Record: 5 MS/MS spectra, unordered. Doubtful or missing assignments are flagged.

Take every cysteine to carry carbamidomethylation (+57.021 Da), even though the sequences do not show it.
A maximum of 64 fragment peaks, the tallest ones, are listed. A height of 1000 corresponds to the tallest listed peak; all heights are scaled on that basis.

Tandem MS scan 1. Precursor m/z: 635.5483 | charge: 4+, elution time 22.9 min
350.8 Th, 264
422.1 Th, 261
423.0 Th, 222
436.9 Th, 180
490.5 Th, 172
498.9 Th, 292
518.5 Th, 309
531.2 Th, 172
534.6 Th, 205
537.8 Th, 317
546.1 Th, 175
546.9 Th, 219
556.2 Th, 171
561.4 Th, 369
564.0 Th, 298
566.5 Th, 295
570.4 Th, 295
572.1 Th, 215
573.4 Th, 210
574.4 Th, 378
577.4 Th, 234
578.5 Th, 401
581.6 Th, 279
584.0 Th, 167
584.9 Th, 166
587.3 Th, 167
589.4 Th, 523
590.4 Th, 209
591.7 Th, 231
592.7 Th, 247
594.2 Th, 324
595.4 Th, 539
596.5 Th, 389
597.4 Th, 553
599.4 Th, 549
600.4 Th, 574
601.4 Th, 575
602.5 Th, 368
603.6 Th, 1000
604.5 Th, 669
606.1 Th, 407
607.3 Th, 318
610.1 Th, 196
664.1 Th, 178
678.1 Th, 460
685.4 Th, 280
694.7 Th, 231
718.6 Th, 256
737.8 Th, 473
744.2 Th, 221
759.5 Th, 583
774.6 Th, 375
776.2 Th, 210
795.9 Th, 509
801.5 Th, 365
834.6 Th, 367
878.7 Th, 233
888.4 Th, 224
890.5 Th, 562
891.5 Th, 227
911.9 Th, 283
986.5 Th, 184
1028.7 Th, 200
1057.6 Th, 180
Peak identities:
518.5,y(4)
589.4,y(5)
718.6,y(6)
890.5,y(8)
678.1,y(12) 2+
537.8,y(14) 3+
834.6,y(15) 2+
801.5,y(22) 3+
422.1,b(4)
436.9,b(8) 2+
1057.6,b(10)
694.7,b(13) 2+
776.2,b(14) 2+
911.9,b(17) 2+
685.4,b(13)-H2O 2+
590.4,y(5) isotope
891.5,y(8) isotope
Rank 1: HQGVMVGM[Dioxidation]GQKDSYVGDEAQSKR (prob. 50%) or HQGVM[Dioxidation]VGMGQKDSYVGDEAQSKR (prob. 35%) or something else (prob. 15%)
Observed mass: 2538.164 Da

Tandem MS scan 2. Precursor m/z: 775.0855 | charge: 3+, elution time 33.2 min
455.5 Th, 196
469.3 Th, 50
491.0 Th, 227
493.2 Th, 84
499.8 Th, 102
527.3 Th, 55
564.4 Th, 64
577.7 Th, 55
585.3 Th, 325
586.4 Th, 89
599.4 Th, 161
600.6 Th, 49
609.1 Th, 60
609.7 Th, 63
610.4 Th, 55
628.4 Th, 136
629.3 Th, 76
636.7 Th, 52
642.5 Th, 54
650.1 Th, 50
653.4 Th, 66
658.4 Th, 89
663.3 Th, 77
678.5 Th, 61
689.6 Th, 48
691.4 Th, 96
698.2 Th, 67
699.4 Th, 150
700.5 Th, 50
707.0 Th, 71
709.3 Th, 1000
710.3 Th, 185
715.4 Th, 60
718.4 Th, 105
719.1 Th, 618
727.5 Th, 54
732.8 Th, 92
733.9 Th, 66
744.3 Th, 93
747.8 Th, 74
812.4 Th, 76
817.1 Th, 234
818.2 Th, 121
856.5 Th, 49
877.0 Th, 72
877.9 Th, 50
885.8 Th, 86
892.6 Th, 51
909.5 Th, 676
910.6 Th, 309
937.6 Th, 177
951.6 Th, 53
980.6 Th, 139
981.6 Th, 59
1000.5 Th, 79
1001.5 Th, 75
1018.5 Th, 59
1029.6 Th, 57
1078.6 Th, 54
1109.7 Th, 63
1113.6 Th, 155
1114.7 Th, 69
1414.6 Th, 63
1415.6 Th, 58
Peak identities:
585.3,y(5)
699.4,y(6)
812.4,y(7)
909.5,y(8)
455.5,y(8) 2+
980.6,y(9)
491.0,y(9) 2+
1109.7,y(10)
719.1,y(13) 2+
817.1,y(15) 2+
885.8,y(16) 2+
709.3,y(19) 3+
732.8,y(20) 3+
691.4,b(6)
1000.5,b(9)
1113.6,b(10)
1414.6,b(13)
892.6,y(8)-NH3
586.4,y(5) isotope
700.5,y(6) isotope
910.6,y(8) isotope
981.6,y(9) isotope
1114.7,b(10) isotope
1415.6,b(13) isotope
Rank 1: [Formyl]-VAPEEHPVLLTEAPLNPKANR (prob. 80%) or something else (prob. 20%)
Observed mass: 2322.235 Da

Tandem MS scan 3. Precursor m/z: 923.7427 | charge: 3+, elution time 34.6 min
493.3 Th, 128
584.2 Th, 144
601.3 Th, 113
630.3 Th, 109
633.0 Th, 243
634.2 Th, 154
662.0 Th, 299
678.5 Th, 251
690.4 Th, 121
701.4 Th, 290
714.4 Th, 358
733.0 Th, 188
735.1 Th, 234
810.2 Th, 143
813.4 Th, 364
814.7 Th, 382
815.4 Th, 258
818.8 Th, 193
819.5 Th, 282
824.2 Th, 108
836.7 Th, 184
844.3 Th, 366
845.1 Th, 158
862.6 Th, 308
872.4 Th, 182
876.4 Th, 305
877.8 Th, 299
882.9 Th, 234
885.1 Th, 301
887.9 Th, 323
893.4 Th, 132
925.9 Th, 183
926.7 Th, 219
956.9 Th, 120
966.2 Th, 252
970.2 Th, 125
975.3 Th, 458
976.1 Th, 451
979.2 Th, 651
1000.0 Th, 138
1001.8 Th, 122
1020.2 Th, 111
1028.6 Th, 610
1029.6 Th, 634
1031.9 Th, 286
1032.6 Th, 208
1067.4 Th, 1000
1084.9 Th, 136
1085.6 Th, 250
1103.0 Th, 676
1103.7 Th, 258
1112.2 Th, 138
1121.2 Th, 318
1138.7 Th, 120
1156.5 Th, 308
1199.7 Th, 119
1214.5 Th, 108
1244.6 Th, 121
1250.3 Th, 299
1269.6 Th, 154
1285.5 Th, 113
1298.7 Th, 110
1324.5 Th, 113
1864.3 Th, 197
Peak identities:
630.3,y(6)
701.4,y(7)
633.0,y(12) 2+
814.7,y(16) 2+
979.2,y(19) 2+
1028.6,y(20) 2+
1084.9,y(21) 2+
601.3,b(6)
813.4,b(8)
1285.5,b(13)
714.4,b(7) or y(13) 2+
1156.5,b(23) 2+ or y(23) 2+
Rank 1: DDDIAALVVDNGSGM[Dioxidation]CKAGFAGDDAPR (prob. 40%) or something else (prob. 60%)
Observed mass: 2768.206 Da

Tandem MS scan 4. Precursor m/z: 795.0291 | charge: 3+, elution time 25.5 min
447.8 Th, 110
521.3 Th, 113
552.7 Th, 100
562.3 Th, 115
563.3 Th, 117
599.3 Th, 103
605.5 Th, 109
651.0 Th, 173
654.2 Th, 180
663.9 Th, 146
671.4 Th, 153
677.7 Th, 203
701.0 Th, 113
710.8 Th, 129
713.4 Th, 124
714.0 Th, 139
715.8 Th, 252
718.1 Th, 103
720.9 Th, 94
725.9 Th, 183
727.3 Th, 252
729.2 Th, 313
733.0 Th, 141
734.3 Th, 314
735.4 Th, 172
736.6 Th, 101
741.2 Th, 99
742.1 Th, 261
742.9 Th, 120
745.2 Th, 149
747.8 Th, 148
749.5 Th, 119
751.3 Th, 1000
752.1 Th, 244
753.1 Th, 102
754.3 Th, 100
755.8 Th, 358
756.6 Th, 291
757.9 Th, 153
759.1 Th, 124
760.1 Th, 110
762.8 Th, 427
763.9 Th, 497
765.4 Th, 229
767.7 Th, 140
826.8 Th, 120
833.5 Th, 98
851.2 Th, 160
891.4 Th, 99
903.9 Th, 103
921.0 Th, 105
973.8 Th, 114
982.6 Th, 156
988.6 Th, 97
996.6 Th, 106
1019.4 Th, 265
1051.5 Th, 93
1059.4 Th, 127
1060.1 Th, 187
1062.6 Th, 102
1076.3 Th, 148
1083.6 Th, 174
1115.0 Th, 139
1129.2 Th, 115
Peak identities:
562.3,y(5)
734.3,y(7)
833.5,y(8)
996.6,y(9)
1083.6,y(10)
663.9,y(12) 2+
651.0,b(12) 2+
735.4,y(7) isotope
Rank 1: HQGVM[Dioxidation]VGMGQKDSYVGDEAQSK (prob. 70%) or HQGVMVGM[Dioxidation]GQKDSYVGDEAQSK (prob. 15%) or something else (prob. 15%)
Observed mass: 2382.065 Da

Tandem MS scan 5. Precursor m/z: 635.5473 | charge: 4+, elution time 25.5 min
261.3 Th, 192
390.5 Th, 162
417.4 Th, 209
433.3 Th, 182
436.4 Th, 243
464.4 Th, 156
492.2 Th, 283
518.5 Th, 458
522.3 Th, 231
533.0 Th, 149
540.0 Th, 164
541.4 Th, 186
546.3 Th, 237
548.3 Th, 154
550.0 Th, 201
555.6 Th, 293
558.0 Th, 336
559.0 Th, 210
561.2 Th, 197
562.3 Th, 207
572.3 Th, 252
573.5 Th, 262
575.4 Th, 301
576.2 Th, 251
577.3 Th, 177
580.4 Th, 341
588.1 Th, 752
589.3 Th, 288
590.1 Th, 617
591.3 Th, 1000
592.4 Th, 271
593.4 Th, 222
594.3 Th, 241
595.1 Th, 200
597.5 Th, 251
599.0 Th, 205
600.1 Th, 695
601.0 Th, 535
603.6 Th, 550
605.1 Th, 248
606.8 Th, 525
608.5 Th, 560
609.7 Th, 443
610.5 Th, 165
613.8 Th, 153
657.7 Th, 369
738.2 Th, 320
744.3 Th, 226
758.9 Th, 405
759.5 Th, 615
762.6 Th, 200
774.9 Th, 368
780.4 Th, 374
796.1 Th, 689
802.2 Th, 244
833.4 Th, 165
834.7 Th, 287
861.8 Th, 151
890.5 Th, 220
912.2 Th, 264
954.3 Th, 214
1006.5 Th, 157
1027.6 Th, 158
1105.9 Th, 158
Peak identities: no ion series assigned
Rank 1: not identified
Observed mass: 2538.160 Da

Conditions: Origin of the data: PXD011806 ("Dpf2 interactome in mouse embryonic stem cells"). The sample material stems from Mus musculus. Recorded for this sample: strain: E14; material: embryonic stem cells; extract: formaldehyde cross-linked FLAG affinity purification eluate, all gel bands. For digestion, trypsin was used. Spectra from LTQ Orbitrap Velos, fragmentation method CID. Fragment tolerance: 0.5 m/z.